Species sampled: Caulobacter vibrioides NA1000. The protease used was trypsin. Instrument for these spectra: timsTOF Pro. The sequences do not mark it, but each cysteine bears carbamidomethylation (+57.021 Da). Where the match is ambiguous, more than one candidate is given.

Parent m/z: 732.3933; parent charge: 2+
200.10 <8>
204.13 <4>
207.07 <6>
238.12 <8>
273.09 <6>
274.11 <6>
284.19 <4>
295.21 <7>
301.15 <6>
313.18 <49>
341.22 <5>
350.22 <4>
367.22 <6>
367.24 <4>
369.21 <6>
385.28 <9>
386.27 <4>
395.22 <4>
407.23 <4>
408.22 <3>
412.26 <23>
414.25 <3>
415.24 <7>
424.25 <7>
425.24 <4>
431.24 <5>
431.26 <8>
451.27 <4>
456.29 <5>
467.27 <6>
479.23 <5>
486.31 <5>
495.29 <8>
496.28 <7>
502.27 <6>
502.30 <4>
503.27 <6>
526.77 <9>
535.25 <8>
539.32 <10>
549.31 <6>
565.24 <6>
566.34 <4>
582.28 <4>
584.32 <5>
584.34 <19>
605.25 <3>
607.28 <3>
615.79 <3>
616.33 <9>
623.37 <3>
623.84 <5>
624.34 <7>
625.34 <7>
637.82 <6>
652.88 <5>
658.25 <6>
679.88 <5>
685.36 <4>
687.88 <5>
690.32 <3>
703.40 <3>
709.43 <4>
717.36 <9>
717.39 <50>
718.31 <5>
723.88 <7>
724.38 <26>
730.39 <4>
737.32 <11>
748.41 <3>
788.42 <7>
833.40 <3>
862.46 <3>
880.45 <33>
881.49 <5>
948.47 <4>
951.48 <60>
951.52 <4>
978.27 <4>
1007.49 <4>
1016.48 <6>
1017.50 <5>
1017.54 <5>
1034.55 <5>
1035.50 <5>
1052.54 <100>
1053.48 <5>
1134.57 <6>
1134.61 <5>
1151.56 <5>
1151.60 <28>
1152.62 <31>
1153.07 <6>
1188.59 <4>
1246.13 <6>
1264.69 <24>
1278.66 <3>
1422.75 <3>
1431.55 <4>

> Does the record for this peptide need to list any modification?
Negative.

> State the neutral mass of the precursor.
By the relation M = (m/z − 1.00728) × 2, M is 1462.772 Da.

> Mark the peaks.
204.13 -> y2 +GK, 431.26 -> y4 +NL, 502.30 -> y5 +A, 616.33 -> y6 +N, 717.39 -> y7 +T, 880.45 -> y8 +Y, 951.48 -> y9 +A, 1052.54 -> y10 +T, 526.77 -> y10++, 1151.60 -> y11 +V, 1264.69 -> y12 +L, 200.10 -> b2 +AQ, 313.18 -> b3 +L, 412.26 -> b4 +V, 584.34 -> b6 +TA, 862.46 -> y8-H2O, 1035.50 -> y10-NH3, 1134.57 -> y11-NH3, 623.84 -> y12-H2O++, 624.34 -> y12-NH3++, 687.88 -> y13-H2O++, 495.29 -> b5-H2O, 496.28 -> b5-NH3, 723.88 -> precursor-NH3++

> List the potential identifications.
AQLVTAYTNANLGK
Confidence in the match: very strong, 99%